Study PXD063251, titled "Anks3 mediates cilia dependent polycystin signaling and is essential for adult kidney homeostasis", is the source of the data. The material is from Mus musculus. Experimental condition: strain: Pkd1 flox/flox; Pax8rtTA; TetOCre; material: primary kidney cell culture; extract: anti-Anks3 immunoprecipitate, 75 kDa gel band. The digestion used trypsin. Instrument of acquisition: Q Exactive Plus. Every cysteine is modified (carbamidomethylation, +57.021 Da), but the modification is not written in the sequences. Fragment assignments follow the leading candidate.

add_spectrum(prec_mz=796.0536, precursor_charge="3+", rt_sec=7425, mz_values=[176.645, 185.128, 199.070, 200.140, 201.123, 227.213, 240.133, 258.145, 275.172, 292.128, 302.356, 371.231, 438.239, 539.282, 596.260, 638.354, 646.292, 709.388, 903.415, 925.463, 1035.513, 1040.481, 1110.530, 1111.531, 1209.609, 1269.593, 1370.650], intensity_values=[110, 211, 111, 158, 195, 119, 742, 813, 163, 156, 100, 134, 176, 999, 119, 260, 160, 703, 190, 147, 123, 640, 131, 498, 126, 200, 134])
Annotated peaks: 201.123 -> int SL, 240.133 -> b3-H2O, 258.145 -> b3, 275.172 -> y2, 292.128 -> int YQ, 371.231 -> b4, 438.239 -> y3, 539.282 -> y4, 638.354 -> y5, 709.388 -> y6, 903.415 -> b9, 925.463 -> y8, 1040.481 -> y9, 1111.531 -> y10, 1269.593 -> y12, 1370.650 -> y13
Sequence: GSLLGCSIDITSAADSEAVTYQK
Certainty: 0.99
Next best: nothing close
Formula: C100H164N26O39S; Calculated mass: 2385.1370 Da; Neutral mass: 2385.139 Da